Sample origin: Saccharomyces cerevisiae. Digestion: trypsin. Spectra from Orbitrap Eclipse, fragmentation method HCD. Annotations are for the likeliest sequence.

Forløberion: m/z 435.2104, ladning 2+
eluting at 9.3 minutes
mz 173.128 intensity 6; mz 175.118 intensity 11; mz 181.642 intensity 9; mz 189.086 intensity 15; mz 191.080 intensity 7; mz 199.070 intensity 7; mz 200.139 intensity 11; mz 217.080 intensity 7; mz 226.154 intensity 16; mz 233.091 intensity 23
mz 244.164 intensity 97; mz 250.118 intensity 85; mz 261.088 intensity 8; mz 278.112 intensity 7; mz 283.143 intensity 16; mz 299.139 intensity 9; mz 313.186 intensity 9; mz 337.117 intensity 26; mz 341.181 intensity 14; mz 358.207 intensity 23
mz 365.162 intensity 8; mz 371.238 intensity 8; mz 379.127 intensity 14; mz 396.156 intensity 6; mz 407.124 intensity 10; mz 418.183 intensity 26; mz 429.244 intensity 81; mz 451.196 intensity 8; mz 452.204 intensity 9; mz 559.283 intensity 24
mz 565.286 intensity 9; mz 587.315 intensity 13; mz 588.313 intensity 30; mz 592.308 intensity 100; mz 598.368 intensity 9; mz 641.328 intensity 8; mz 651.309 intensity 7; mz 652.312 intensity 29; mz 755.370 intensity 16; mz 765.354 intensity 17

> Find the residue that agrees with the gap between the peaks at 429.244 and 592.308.
The difference is 163.064, which corresponds to tyrosine (Y), residue mass 163.063.

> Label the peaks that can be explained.
y_2 +PK 244.164, y_3 +N 358.207, y_4 +A 429.244, y_5 +Y 592.308, y_6 +Y 755.370, b_2 +NY 278.112, y_2-H2O 226.154, y_3-NH3 341.181, b_2-NH3 261.088, a_2 250.118

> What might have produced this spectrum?
NYYANPK
Certainty: near certain

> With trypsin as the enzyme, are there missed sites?
There are none.